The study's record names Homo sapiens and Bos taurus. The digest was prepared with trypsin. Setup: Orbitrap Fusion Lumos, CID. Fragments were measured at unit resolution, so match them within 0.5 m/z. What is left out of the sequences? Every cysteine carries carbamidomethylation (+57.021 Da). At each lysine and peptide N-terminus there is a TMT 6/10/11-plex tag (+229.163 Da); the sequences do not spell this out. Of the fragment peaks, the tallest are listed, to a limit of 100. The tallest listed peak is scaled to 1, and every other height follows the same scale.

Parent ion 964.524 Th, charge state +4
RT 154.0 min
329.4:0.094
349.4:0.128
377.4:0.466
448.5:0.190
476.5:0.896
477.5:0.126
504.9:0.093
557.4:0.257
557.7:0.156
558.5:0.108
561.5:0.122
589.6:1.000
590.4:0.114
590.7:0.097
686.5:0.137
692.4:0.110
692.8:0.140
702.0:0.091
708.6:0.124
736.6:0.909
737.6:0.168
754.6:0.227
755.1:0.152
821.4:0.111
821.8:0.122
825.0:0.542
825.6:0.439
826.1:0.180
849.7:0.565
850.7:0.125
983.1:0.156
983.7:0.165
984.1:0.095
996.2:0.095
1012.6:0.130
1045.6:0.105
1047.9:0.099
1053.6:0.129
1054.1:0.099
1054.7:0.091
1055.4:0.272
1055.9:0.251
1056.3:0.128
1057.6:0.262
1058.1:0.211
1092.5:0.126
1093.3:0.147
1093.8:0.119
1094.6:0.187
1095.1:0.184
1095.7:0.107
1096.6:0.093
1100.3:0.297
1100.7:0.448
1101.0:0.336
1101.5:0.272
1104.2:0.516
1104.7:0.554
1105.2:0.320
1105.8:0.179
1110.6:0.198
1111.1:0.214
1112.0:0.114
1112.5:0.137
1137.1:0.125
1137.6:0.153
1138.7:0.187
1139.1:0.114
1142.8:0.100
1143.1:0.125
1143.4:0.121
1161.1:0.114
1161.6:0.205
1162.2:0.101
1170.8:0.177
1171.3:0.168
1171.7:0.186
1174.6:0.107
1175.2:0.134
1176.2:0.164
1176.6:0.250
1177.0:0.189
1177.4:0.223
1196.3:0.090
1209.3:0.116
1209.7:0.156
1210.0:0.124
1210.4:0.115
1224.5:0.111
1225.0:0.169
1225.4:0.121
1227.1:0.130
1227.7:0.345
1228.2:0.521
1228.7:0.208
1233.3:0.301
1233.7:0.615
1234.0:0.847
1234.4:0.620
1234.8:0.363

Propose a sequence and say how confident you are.
  VIDEANSSKMDLESQIESLKEELGFLSR (confidence 0.99)

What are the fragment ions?
692.4: y6
821.4: y7
983.1: y15^2
1104.2: y17^2
736.6: y17^3
1161.6: y18^2
1227.1: y19^2
1100.7: y25^3
557.4: b3
686.5: b4
1045.6: b8
825.0: b11^2
1053.6: b15^2
1174.6: b17^2

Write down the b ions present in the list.
b3, b4, b8, b11, b15 and b17.

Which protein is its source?
Phakinin (BFSP2, Q28177, Bos taurus), residues 212 to 239.